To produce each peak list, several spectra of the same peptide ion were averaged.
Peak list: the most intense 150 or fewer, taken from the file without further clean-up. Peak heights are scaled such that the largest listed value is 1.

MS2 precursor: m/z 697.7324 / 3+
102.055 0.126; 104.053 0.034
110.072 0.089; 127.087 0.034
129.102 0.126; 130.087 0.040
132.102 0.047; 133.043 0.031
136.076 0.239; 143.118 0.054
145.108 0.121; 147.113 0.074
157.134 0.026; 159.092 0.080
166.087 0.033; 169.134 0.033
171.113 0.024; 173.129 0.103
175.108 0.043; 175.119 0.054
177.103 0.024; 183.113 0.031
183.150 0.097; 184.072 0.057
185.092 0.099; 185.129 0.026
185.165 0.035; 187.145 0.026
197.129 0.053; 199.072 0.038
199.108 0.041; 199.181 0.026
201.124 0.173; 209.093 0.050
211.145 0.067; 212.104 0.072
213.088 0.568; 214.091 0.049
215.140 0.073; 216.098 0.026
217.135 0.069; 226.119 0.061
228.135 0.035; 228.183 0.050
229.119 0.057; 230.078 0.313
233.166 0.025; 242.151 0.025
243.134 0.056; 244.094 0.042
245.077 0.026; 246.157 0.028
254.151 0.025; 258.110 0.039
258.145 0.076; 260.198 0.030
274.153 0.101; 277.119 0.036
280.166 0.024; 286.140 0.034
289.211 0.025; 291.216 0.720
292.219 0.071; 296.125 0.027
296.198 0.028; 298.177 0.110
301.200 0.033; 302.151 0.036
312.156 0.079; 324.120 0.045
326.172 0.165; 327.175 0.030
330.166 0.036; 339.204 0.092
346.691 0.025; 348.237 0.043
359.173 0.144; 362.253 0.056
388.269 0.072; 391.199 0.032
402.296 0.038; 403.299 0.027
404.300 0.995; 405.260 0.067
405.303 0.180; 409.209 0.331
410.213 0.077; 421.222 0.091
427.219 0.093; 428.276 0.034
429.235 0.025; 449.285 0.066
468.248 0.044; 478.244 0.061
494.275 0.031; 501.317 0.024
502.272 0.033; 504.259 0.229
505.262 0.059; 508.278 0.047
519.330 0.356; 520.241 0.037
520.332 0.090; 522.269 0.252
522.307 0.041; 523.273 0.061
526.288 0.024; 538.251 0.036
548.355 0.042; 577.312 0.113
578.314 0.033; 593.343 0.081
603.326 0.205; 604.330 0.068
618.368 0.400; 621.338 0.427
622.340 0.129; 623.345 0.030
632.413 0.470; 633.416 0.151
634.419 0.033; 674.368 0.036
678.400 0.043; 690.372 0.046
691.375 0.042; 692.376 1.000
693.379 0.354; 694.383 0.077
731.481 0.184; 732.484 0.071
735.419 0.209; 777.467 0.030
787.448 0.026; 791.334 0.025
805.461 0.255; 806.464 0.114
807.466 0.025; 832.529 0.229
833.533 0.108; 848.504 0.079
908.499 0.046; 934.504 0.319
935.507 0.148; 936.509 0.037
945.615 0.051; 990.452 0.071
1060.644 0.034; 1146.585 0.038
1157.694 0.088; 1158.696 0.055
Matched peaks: 102.06 imm(E), 143.12 internal VA-CO, 145.11 whole tag, 157.13 internal AI-CO, 171.11 internal VA, 173.13 internal TV-CO, 183.11 internal TV-H2O, 185.09 internal PD-CO, 185.13 internal AI, 187.15 internal IT-CO, 197.13 internal IT-H2O, 201.12 internal TV, 213.09 internal PD, 214.09 internal PD 13C, 215.14 internal IT, 229.12 internal DI, 243.13 internal IE, 246.16 a1, 274.15 b1, 291.22 y1, 292.22 y1 13C, 312.16 internal DIT-H2O, 326.17 internal PDI, 327.18 internal PDI 13C, 330.17 internal DIT, 404.30 y2, 405.30 y2 13C, 421.22 b2, 427.22 internal PDIT, 429.24 internal DITV, 494.28 a3, 501.32 y3-H2O, 504.26 b3-H2O, 505.26 b3-H2O 13C, 519.33 y3, 520.33 y3 13C, 522.27 b3, 522.31 y8-NH3++, 523.27 b3 13C, 526.29 internal PDITV, 593.34 a4, 603.33 b4-H2O, 604.33 b4-H2O 13C, 621.34 b4, 622.34 b4 13C, 623.35 b4 13C2, 632.41 y4, 633.42 y4 13C, 634.42 y4 13C2, 674.37 b5-H2O, 692.38 b5, 693.38 b5 13C, 694.38 b5 13C2, 731.48 y5, 732.48 y5 13C, 777.47 a6, 787.45 b6-H2O, 805.46 b6, 806.46 b6 13C, 807.47 b6 13C2, 832.53 y6, 833.53 y6 13C, 934.50 b7, 935.51 b7 13C, 936.51 b7 13C2, 945.62 y7, 1060.64 y8, 1146.59 b9, 1157.69 y9, 1158.70 y9 13C
Plausible peptides: {"[+144.1021]-EFTVAIEPDITVLDLK[+144.1021]": "99%"}
Modified residues: an iTRAQ 4-plex tag on the N-terminus and an iTRAQ 4-plex tag on K16
Formula: C91[13C]6H159N19[15N]2O29
Share of listed intensity explained: 66%
Bond coverage: 15 of 15
Residues whose order the peaks leave open: none

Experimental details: This sample is of Plasmodium falciparum origin. Fragment ions were generated by HCD.